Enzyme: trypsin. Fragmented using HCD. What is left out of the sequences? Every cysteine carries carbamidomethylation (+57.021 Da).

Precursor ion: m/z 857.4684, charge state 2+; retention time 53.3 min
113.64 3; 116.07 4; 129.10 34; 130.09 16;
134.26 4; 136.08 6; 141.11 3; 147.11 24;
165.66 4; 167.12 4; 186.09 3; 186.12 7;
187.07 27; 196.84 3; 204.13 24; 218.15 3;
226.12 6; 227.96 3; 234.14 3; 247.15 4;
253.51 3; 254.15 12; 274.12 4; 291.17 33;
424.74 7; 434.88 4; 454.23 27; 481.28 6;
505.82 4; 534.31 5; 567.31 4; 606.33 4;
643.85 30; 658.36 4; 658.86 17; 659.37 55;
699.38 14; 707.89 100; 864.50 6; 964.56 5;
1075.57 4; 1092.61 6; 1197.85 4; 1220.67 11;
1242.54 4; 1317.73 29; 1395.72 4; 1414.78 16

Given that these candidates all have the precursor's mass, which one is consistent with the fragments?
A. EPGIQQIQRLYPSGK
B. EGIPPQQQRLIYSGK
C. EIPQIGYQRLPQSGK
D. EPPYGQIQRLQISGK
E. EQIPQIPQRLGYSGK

B fits best. Tally of matched b and y ions: 5 for A, 13 for B, 4 for C, 3 for D and 4 for E.

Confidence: almost certain
Fragment annotation:
707.89: y12++
659.37: y11++
129.10: y1-H2O
291.17: y3
1317.73: y11
454.23: y4
187.07: b2
204.13: y2
147.11: y1
1414.78: y12
130.09: y1-NH3
699.38: y12-NH3++
1220.67: y10
186.12: y2-H2O
136.08: immonium Y
226.12: internal PQ
1092.61: y9
964.56: y8
567.31: y5